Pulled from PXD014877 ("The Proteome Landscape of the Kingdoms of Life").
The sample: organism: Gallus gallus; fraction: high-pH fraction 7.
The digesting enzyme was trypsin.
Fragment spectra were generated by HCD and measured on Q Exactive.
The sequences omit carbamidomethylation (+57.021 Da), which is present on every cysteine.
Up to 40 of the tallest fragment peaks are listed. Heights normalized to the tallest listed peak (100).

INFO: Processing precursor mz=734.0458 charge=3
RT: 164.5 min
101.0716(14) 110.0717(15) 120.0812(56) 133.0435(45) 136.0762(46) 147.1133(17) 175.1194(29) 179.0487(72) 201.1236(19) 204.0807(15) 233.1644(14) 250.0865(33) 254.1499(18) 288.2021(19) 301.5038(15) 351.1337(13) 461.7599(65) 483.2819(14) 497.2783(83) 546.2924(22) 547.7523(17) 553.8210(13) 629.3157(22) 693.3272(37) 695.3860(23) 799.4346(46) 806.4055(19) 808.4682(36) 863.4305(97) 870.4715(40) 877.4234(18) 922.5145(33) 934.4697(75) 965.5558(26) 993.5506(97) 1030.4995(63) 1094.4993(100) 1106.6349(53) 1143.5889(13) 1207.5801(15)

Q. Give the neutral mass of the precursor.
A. Mass (neutral) 2199.116 Da, computed as (m/z − 1.00728) × 3.

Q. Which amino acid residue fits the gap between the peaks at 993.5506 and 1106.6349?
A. Spacing 113.0843 -> leucine or isoleucine (L/I), residue mass 113.0841.

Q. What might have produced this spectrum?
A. LQRPEALNALCAGLM(ox)EELR
Confidence: very strong
Competing matches: n/a

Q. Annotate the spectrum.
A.
imm(Q) 101.0716
imm(C(cam)) 133.0435
y1 175.1194
y2 288.2021
b8 2+ 461.7599
b9 2+ 497.2783
y4 546.2924
y9 2+ 547.7523
b10 2+ 553.8210
y5 693.3272
b6 695.3860
y7-CH4SO 799.4346
y6 806.4055
b7 808.4682
y7 863.4305
y8-CH4SO 870.4715
b8 922.5145
y8 934.4697
a9 965.5558
b9 993.5506
y9-CH4SO 1030.4995
y9 1094.4993
b10 1106.6349
y10-CH4SO 1143.5889
y10 1207.5801

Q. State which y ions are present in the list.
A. y1, y2, y4, y5, y6, y7, y8, y9 and y10.

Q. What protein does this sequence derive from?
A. Enoyl-CoA hydratase, mitochondrial (ECHS1, A0A8V0ZRA3, Gallus gallus), residues 63 to 81.